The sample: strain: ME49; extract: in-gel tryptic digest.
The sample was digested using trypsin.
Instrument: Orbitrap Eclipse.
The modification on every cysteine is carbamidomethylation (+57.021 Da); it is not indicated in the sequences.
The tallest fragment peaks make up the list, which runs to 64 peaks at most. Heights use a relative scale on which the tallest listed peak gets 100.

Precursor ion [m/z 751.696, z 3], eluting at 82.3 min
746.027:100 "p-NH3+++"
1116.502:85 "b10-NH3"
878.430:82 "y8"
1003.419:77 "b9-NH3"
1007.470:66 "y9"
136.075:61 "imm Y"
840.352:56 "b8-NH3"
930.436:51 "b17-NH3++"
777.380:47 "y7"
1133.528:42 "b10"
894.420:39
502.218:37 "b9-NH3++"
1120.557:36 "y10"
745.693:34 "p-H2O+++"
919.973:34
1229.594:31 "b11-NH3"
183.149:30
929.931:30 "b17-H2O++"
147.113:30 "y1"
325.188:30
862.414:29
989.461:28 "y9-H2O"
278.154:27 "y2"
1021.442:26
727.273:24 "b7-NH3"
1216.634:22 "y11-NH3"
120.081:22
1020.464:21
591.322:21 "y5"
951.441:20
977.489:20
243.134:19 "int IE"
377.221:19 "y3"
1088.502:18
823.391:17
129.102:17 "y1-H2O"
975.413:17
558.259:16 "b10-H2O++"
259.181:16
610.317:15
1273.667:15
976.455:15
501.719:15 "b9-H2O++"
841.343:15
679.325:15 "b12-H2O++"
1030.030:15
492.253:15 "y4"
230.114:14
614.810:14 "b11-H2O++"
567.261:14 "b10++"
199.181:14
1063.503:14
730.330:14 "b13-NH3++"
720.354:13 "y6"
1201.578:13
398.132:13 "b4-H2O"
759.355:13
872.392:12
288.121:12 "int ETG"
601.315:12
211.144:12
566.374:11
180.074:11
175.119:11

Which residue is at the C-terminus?
Lysine, written K.

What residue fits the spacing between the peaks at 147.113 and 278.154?
Observed difference: 131.041. Matching residue: methionine (M). Residue mass: 131.040.

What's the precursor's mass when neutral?
By the relation M = (m/z − 1.00728) × 3, M is 2252.066 Da.

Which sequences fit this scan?
QGDDGDRLYLIETGEVDVMK (confidence 99%)

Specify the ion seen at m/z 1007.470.
The signal at m/z 1007.470 is annotated y9: the last 9 residues (ETGEVDVMK), charge 1+.

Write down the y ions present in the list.
y1, y2, y3, y4, y5, y6, y7, y8, y9 and y10.

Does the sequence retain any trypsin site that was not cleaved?
1 (after R7).

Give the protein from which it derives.
cAMP-dependent protein kinase regulatory subunit (TGME49_242070, A0A125YLM6), residues 163 to 182.